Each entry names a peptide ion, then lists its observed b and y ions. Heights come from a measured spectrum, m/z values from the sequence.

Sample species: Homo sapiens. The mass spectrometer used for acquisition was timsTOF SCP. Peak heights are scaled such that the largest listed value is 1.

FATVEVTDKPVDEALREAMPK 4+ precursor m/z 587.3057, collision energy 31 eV
244.166 = 0.87 <y(2)>
320.160 = 0.63 <b(3)>
419.229 = 0.75 <b(4)>
458.258 = 0.70 <y(8)²⁺>
548.271 = 1.00 <b(5)>
575.286 = 0.53 <y(5)>
580.292 = 0.81 <y(10)²⁺>
594.319 = 0.66 <b(11)²⁺>
678.353 = 0.73 <y(12)²⁺>
731.387 = 0.43 <y(6)>
799.914 = 0.99 <y(14)²⁺>
850.438 = 0.76 <y(15)²⁺>
964.493 = 0.61 <y(17)²⁺>
1014.028 = 0.57 <y(18)²⁺>
1044.551 = 0.48 <y(9)>

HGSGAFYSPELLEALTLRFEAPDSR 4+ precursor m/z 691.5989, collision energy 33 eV
262.151 = 0.83 <y(2)>
545.268 = 0.68 <y(5)>
557.247 = 0.77 <b(6)>
596.309 = 0.97 <y(10)²⁺>
652.852 = 0.91 <y(11)²⁺>
688.370 = 1.00 <y(12)²⁺>
720.310 = 0.28 <b(7)>
752.891 = 0.58 <y(13)²⁺>
807.342 = 0.56 <b(8)>
809.433 = 0.50 <y(14)²⁺>
865.975 = 0.45 <y(15)²⁺>
930.497 = 0.46 <y(16)²⁺>
972.005 = 0.11 <b(18)²⁺>
979.023 = 0.60 <y(17)²⁺>

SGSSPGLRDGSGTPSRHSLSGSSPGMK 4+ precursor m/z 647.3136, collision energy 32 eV
432.228 = 0.53 <y(4)>
750.345 = 1.00 <y(8)>
862.409 = 0.89 <b(18)²⁺>
950.461 = 0.35 <y(10)>
962.467 = 0.81 <b(20)²⁺>

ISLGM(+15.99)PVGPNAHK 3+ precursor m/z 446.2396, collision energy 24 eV
201.123 = 0.70 <b(2)>
284.172 = 0.61 <y(2)>
312.167 = 0.70 <y(6)²⁺>
355.209 = 0.38 <y(3)>
371.229 = 0.41 <b(4)>
410.227 = 1.00 <y(8)²⁺>
483.745 = 0.71 <y(9)²⁺>
512.256 = 0.46 <y(10)²⁺>
518.264 = 0.56 <b(5)>
566.305 = 0.44 <y(5)>
568.798 = 0.60 <y(11)²⁺>
595.803 = 0.69 <b(12)²⁺>
612.314 = 0.30 <y(12)²⁺>
615.317 = 0.37 <b(6)>
623.326 = 0.63 <y(6)>
722.394 = 0.34 <y(7)>
819.447 = 0.68 <y(8)>

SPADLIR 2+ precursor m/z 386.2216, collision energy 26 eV
288.203 = 0.82 <y(2)>
401.287 = 0.79 <y(3)>
516.314 = 1.00 <y(4)>
587.351 = 0.94 <y(5)>
684.404 = 0.12 <y(6)>

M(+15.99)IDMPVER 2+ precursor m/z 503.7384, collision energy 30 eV
261.127 = 0.14 <b(2)>
304.162 = 0.25 <y(2)>
376.154 = 0.38 <b(3)>
403.230 = 0.26 <y(3)>
500.283 = 0.87 <y(4)>
631.323 = 0.46 <y(5)>
746.350 = 1.00 <y(6)>
859.434 = 0.28 <y(7)>

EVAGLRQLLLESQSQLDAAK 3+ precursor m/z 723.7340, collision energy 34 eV
289.187 = 0.75 <y(3)>
300.155 = 0.63 <b(3)>
323.182 = 0.67 <y(6)²⁺>
377.714 = 0.77 <b(7)²⁺>
404.214 = 0.58 <y(4)>
434.256 = 0.50 <b(8)²⁺>
474.243 = 0.58 <y(9)²⁺>
490.798 = 0.53 <b(9)²⁺>
517.298 = 0.64 <y(5)>
538.765 = 0.61 <y(10)²⁺>
547.340 = 1.00 <b(10)²⁺>
595.307 = 0.64 <y(11)²⁺>
626.362 = 0.30 <b(6)>
645.357 = 0.38 <y(6)>
732.389 = 0.49 <y(7)>
754.421 = 0.69 <b(7)>
826.952 = 0.48 <b(15)²⁺>
850.471 = 0.60 <y(15)²⁺>
860.447 = 0.14 <y(8)>
867.505 = 0.39 <b(8)>
883.494 = 0.73 <b(16)²⁺>
907.013 = 0.44 <y(16)²⁺>
935.523 = 0.60 <y(17)²⁺>
947.479 = 0.25 <y(9)>
971.042 = 0.82 <y(18)²⁺>
980.589 = 0.74 <b(9)>
1076.522 = 0.40 <y(10)>
1093.673 = 0.53 <b(10)>
1189.606 = 0.43 <y(11)>

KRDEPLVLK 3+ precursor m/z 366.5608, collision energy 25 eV
260.197 = 0.79 <y(2)>
359.265 = 1.00 <y(3)>
400.230 = 0.57 <b(3)>
472.349 = 0.69 <y(4)>
476.285 = 0.11 <b(8)²⁺>
529.273 = 0.48 <b(4)>
569.402 = 0.15 <y(5)>
626.326 = 0.53 <b(5)>
739.410 = 0.48 <b(6)>
838.478 = 0.13 <b(7)>

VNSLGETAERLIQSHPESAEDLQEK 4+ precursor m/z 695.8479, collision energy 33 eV
214.119 = 1.00 <b(2)>
301.151 = 0.73 <b(3)>
404.214 = 0.30 <y(3)>
414.235 = 0.28 <b(4)>
517.298 = 0.80 <y(4)>
573.270 = 0.70 <y(10)²⁺>
632.325 = 0.80 <y(5)>
761.368 = 0.60 <y(6)>
805.886 = 0.78 <y(14)²⁺>
919.437 = 0.49 <y(8)>
1048.479 = 0.33 <y(9)>
1075.030 = 0.49 <b(20)²⁺>
1145.532 = 0.66 <y(10)>

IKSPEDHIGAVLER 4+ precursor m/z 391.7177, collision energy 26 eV
304.162 = 0.37 <y(2)>
404.203 = 0.79 <b(7)²⁺>
417.246 = 0.93 <y(3)>
489.256 = 0.94 <b(9)²⁺>
644.373 = 0.77 <y(6)>
757.457 = 1.00 <y(7)>
894.516 = 0.39 <y(8)>

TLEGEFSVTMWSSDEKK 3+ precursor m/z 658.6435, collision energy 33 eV
347.174 = 1.00 <y(6)²⁺>
505.734 = 0.44 <y(8)²⁺>
649.308 = 0.52 <y(11)²⁺>
693.341 = 0.61 <y(6)>
722.842 = 0.52 <y(12)²⁺>
879.421 = 0.30 <y(7)>
880.396 = 0.65 <y(15)²⁺>
936.938 = 0.49 <y(16)²⁺>
1111.509 = 0.32 <y(9)>
1297.609 = 0.65 <y(11)>

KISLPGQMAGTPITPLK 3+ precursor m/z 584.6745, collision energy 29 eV
334.721 = 1.00 <y(6)²⁺>
357.250 = 0.94 <y(3)>
362.721 = 0.88 <b(7)²⁺>
442.302 = 0.81 <b(4)>
463.760 = 0.77 <b(9)²⁺>
492.271 = 0.87 <b(10)²⁺>
571.381 = 0.33 <y(5)>
596.377 = 0.65 <b(6)>
668.434 = 0.60 <y(6)>
698.387 = 0.48 <b(14)²⁺>
724.435 = 0.40 <b(7)>
769.482 = 0.38 <y(7)>
826.503 = 0.69 <y(8)>
855.476 = 0.40 <b(8)>
897.540 = 0.18 <y(9)>
926.513 = 0.35 <b(9)>
983.534 = 0.39 <b(10)>
1028.581 = 0.62 <y(10)>